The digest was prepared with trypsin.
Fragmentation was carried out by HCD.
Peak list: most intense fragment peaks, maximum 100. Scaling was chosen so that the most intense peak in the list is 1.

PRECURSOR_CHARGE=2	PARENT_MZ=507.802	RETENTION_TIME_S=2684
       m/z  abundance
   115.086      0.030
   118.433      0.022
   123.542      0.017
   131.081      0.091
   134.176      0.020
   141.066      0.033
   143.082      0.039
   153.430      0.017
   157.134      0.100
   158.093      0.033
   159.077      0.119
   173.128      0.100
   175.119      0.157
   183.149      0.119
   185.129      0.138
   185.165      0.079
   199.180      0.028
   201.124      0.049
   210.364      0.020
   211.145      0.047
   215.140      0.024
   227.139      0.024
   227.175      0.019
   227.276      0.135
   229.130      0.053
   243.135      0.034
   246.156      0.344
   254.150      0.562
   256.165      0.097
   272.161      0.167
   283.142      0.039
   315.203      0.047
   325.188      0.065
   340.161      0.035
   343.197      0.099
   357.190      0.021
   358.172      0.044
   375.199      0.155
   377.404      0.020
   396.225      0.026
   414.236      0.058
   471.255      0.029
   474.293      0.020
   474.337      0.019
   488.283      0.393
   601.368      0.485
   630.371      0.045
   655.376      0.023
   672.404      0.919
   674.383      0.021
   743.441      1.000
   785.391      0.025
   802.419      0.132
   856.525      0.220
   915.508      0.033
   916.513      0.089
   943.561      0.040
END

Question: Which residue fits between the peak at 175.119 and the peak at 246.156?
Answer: Spacing 71.037 -> alanine (A), residue mass 71.037.

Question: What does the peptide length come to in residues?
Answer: A total of 10 residues.

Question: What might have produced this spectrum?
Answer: ASLAAILEAR 99%

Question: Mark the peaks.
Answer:
ion	m/z
internal AA-28	115.086
a2	131.081
b2-18	141.066
internal AA	143.082
internal LA-28	157.134
y1-17	158.093
b2	159.077
internal SL-28	173.128
y1	175.119
internal LA	185.129
internal IL-28	199.180
internal SL	201.124
internal LE-28	215.140
internal IL	227.175
y2-17	229.130
internal LE	243.135
y2	246.156
b3-18	254.150
internal LAA	256.165
b3	272.161
a4	315.203
b4-18	325.188
b4	343.197
y3-18	357.190
y3-17	358.172
y3	375.199
b5-18	396.225
b5	414.236
y4-17	471.255
y4	488.283
y5	601.368
y6-17	655.376
y6	672.404
y7	743.441
y8	856.525
y9	943.561

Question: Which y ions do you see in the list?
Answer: y1, y2, y3, y4, y5, y6, y7, y8 and y9.

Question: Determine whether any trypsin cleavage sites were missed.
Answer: Missed cleavages: none.

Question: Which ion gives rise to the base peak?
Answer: m/z: 743.441 | Ion: y7 | Description: the last 7 residues (AAILEAR), charge 1+

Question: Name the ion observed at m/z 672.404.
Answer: The peak at m/z 672.404 is y6: the last 6 residues (AILEAR), charge 1+.